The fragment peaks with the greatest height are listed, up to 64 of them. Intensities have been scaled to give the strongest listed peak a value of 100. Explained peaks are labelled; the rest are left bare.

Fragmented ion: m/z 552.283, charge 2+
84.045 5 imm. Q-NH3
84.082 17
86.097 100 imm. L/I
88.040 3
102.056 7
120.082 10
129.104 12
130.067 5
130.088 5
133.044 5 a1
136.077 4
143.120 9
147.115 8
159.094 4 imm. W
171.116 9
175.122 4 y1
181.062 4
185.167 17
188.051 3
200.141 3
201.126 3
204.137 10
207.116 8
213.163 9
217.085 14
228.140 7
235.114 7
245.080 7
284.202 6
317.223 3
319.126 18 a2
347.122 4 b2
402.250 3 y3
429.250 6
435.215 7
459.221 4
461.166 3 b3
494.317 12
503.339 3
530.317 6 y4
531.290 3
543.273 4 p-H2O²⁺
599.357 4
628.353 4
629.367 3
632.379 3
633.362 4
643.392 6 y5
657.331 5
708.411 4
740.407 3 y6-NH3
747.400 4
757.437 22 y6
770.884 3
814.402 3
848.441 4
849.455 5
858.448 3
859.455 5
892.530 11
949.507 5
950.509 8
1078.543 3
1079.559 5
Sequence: C[Carbamidomethyl]WNLQNIR (0.35)
Precursor neutral mass: 1102.551 Da

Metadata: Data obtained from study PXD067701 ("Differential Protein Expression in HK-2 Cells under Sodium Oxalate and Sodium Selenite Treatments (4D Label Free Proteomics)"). Origin (species): Homo sapiens. Human proximal tubular HK-2 cells were exposed to sodium oxalate (with sodium selenite also studied) to investigate oxalate-induced injury and ferroptosis by label-free proteomics. These runs hold untreated HK-2 cells and sodium oxalate-treated cells, three replicates each. The protein sample was treated with trypsin for digestion. Precursors were fragmented using HCD; instrument: Q Exactive.